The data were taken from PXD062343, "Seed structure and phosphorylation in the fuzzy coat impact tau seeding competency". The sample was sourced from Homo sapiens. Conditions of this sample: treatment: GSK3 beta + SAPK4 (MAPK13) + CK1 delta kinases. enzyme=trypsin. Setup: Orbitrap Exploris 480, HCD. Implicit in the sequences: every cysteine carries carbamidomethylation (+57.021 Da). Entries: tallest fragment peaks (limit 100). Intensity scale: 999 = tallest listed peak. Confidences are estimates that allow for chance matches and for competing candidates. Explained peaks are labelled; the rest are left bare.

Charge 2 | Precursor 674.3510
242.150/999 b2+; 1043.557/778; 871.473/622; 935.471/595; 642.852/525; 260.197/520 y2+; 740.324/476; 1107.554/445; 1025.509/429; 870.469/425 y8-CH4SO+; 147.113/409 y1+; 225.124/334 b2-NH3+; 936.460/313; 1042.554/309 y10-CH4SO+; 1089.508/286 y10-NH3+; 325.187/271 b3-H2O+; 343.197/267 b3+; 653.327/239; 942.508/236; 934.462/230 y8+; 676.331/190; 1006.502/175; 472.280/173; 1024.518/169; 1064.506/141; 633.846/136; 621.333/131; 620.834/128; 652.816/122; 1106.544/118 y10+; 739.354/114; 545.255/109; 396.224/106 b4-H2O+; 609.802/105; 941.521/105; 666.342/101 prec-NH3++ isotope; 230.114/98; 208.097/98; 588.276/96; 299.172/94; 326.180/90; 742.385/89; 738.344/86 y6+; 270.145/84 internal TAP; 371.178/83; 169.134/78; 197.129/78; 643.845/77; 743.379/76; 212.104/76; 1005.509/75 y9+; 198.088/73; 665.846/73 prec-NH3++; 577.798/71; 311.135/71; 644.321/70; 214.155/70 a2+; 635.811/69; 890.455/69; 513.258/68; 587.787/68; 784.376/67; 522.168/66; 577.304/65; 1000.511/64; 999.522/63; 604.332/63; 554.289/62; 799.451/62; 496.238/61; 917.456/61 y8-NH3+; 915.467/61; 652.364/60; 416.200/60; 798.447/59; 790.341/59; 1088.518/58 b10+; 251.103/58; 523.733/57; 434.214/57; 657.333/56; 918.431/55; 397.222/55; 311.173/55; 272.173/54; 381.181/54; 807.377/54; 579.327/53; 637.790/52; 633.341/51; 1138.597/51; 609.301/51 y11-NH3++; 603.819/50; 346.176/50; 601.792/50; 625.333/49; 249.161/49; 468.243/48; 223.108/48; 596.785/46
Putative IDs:
1. LQTAPVPM[Oxidation]PDLK with a sodium ion in place of a proton (+21.982 Da); the site is not settled - high, 85%
Protein: Microtubule-associated protein tau (MAPT, P10636); Neutral mass: 1346.687 Da